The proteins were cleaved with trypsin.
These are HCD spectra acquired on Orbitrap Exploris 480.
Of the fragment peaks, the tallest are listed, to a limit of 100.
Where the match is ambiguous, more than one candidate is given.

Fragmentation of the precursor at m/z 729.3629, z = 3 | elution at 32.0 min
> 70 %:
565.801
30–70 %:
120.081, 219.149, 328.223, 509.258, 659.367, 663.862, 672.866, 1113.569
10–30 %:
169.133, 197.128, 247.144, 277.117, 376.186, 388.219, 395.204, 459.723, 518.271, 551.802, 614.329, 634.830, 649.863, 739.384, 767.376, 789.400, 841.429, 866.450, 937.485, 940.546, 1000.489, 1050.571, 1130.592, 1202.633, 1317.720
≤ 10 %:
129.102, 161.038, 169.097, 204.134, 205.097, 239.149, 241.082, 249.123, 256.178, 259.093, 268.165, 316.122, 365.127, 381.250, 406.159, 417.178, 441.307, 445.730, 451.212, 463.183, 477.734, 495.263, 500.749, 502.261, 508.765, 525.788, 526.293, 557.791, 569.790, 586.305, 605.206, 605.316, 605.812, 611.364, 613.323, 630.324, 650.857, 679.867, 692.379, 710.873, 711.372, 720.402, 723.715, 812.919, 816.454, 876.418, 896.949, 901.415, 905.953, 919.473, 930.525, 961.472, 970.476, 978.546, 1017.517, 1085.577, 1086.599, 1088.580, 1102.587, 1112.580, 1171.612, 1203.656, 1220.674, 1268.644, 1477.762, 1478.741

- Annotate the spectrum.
  y2+ (204.13) | y4+ (388.22) | y5+ (502.26) | y6+ (630.32) | y7+ (767.38) | y8+ (866.45) | y9+ (937.49) | y10+ (1050.57) | y10++ (525.79) | y12+ (1220.67) | y13+ (1317.72) | y13++ (659.37) | y14++ (710.87) | y15+ (1477.76) | y15++ (739.38) | y16++ (812.92) | y17++ (841.43) | y18++ (905.95) | y19++ (970.48) | b2+ (247.14) | b3+ (376.19) | y1-H2O+ (129.10) | y9-H2O+ (919.47) | y12-NH3+ (1203.66) | y13-NH3++ (650.86) | y18-H2O++ (896.95) | y19-H2O++ (961.47) | a2+ (219.15) | PGL internal (268.17) | GFGC internal (365.13) | PGLI internal (381.25) | FEE internal (406.16) | FEEG internal (463.18) | immonium F (120.08) | y10++ 13C (526.29) | y14++ 13C (711.37)

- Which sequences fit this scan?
  VFEEGFGCPGLIAVHQNPSGK
Probability: 99%
Also possible: none in contention

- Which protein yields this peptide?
  Ketol-acid reductoisomerase (NADP(+)) (ilvC, B2URB8), residues 138 to 158.

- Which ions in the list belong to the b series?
  b2 and b3.